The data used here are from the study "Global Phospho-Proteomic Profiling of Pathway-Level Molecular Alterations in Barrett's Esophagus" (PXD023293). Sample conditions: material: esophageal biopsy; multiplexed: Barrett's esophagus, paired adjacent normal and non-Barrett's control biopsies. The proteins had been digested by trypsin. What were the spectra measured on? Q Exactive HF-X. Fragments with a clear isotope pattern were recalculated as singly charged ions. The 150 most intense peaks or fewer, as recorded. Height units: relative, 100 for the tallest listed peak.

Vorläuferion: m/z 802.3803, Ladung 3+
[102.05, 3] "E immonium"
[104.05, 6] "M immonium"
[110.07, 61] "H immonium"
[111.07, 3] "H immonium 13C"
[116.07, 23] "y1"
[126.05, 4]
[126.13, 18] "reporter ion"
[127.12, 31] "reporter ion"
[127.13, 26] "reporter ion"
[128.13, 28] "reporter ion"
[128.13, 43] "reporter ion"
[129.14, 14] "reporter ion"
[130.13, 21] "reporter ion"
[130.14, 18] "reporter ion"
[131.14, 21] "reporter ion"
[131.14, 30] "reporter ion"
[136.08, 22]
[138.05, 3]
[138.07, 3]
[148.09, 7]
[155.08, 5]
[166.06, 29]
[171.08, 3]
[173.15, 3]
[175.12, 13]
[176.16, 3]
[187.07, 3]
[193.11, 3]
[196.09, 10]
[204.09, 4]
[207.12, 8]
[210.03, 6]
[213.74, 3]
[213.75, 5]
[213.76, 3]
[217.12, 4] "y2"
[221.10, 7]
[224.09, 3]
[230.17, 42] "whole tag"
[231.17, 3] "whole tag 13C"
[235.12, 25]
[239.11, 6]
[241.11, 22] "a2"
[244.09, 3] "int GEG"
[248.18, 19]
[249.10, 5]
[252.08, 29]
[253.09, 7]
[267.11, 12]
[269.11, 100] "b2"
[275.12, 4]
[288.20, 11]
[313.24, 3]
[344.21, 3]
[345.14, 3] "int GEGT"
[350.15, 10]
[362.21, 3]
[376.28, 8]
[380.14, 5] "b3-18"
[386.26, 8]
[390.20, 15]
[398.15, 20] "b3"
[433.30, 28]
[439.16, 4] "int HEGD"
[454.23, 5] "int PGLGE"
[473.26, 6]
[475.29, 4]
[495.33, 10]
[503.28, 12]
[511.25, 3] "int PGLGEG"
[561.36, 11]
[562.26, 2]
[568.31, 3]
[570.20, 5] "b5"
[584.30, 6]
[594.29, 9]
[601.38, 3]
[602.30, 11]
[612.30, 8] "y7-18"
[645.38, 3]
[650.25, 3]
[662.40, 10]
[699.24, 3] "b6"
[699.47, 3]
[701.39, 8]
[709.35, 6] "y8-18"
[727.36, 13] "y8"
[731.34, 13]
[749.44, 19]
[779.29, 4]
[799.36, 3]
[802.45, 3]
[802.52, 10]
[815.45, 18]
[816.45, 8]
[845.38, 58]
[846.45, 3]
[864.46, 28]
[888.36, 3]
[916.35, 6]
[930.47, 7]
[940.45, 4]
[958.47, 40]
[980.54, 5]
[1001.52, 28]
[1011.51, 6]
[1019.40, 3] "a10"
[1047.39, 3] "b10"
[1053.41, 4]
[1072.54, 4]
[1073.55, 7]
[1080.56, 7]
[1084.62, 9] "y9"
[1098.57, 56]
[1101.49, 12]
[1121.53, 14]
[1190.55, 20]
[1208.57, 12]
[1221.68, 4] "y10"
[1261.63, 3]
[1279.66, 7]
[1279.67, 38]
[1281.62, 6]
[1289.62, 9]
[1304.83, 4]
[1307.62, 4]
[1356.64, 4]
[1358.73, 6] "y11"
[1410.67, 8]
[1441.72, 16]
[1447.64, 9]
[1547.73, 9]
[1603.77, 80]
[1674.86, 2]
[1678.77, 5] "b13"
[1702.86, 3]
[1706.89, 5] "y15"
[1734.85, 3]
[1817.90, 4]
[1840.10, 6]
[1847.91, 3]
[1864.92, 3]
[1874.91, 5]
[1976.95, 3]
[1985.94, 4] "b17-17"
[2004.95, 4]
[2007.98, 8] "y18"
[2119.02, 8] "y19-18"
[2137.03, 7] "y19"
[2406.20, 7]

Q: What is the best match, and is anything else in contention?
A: MHEGDEGPGHHHK[+229.1629]PGLGEGTP
Confidence in the match: very strong
Alternatives: none

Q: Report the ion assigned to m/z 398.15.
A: The ion b3 gives the peak at m/z 398.15; it corresponds to the first 3 residues (MHE), charge 1+.